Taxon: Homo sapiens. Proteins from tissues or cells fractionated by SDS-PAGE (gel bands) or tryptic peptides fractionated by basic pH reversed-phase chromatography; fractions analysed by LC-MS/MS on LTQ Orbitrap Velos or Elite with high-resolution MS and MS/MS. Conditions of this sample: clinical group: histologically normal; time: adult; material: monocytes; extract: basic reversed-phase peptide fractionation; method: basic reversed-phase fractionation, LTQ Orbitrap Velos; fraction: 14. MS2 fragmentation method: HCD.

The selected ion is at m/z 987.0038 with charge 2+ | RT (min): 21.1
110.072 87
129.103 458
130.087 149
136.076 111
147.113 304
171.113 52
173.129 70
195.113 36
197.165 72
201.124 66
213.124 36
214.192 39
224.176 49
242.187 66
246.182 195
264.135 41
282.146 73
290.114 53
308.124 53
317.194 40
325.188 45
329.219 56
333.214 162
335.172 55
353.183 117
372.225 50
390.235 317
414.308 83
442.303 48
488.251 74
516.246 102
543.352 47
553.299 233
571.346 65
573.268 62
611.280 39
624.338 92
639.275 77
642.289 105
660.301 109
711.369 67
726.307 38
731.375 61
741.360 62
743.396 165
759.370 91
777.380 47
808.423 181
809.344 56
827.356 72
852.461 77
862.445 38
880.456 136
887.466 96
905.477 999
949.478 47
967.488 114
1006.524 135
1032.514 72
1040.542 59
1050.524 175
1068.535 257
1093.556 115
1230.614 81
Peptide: KLSLEGDHSTPPSAYGSVK (99%)
Mods: none
Elemental formula: C86H137N23O30
Calculated monoisotopic mass: 1971.9902 Da
Observed mass: 1971.993 Da
Interpreted peaks:
mz,ion
905.48,y9
129.10,y1-H2O
390.24,y4
147.11,y1
1068.54,b10
553.30,y5
246.18,y2
808.42,y8
1050.52,b10-H2O
743.40,b7
333.21,y3
130.09,y1-NH3
880.46,b8
1006.52,y10
353.18,int. PPSA
1093.56,y11
967.49,b9
136.08,imm. Y
516.25,int. PPSAY
887.47,y9-H2O
624.34,y6
110.07,imm. H
414.31,a4
1230.61,y12
852.46,a8
282.15,int. PPS
173.13,int. LS-CO
711.37,y7
242.19,b2
201.12,int. LS
571.35,b5
573.27,int. PPSAYG
1040.54,a10
329.22,b3
308.12,int. YGS
290.11,int. YGS-H2O
372.23,y4-H2O
224.18,b2-H2O
442.30,b4
949.48,b9-H2O
543.35,a5
264.14,int. PPS-H2O
214.19,a2
862.45,b8-H2O
195.11,int. PP